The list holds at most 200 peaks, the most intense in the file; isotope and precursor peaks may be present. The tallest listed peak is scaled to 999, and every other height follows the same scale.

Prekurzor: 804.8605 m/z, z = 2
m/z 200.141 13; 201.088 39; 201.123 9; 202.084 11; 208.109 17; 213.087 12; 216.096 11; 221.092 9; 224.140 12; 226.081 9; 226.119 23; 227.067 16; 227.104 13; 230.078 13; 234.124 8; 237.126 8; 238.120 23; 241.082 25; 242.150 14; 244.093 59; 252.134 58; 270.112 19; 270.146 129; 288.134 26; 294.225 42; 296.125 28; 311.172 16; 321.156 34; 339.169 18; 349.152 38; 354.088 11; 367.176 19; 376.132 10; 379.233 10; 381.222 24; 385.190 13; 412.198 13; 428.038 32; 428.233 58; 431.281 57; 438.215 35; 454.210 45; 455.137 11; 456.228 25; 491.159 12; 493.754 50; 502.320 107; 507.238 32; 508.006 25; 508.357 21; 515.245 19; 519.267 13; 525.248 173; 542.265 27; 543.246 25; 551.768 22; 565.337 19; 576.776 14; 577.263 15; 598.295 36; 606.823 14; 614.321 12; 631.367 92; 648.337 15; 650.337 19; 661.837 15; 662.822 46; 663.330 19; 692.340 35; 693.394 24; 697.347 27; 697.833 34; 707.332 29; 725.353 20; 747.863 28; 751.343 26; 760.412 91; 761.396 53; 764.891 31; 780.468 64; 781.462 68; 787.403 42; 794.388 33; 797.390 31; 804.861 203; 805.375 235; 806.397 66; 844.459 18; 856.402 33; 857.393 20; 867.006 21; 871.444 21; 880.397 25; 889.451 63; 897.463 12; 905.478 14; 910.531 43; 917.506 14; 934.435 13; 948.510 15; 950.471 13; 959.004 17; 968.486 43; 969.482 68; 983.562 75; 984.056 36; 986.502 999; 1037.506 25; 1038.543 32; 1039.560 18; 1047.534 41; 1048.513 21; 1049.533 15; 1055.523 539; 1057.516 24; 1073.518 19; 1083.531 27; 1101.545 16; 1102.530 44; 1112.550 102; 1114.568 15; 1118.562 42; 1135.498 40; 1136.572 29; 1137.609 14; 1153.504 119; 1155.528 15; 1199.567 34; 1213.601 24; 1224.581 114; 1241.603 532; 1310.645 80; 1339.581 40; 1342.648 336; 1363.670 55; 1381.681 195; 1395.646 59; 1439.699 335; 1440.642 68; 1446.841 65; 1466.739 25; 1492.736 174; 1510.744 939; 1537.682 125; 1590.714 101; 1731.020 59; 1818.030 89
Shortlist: {"APTWS[Phospho]PEEEAHLR[Label:13C(6)]": "high"}
Molecular formula: C61[13C]6H100N19O25P
Calculated mass: 1607.7077 Da
Error: -0.8 ppm
Share of listed intensity explained: 50%
Bonds covered: 11 of 12
Protein match: Protein timeless homolog (TIMELESS, Q9UNS1)
Residues: 819-831
Organism: Homo sapiens
Stretches of unproven order: L12-R13
Assigned peaks: y(2) = 294.23; y(3) = 431.28; y(4) = 502.32; y(5) = 631.37; y(6) = 760.41; y(7) = 889.45; y(8) = 986.50; y(8)^2 = 493.75; y(9) = 1153.50; y(9)^2 = 577.26; y(10) = 1339.58; y(11) = 1440.64; y(12) = 1537.68; b(3) = 270.15; b(4) = 456.23; y(7)-H2O = 871.44; y(8)-H2O = 968.49; y(8)-NH3 = 969.48; y(9)-H3PO4 = 1055.52; y(9)-H2O = 1135.50; y(10)-H3PO4 = 1241.60; y(11)-H3PO4 = 1342.65; y(12)-H3PO4 = 1439.70; b(3)-H2O = 252.13; b(4)-H2O = 438.22; b(5)-H3PO4 = 525.25; b(7)-H3PO4 = 751.34; b(8)-H3PO4 = 880.40; a(3) = 242.15; a(4) = 428.23; prec^2 = 804.86; internal EA = 201.09; internal PE = 227.10; internal TW = 288.13; internal WS[Phospho] = 354.09; internal PTW-H2O = 367.18; internal PTW = 385.19; internal TWS[Phospho] = 455.14

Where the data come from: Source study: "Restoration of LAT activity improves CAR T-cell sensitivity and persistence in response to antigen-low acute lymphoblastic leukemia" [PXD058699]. This sample is of Homo sapiens origin. Digest: trypsin. MS used: Q Exactive HF-X. Fragments with a clear isotope pattern were recalculated as singly charged ions.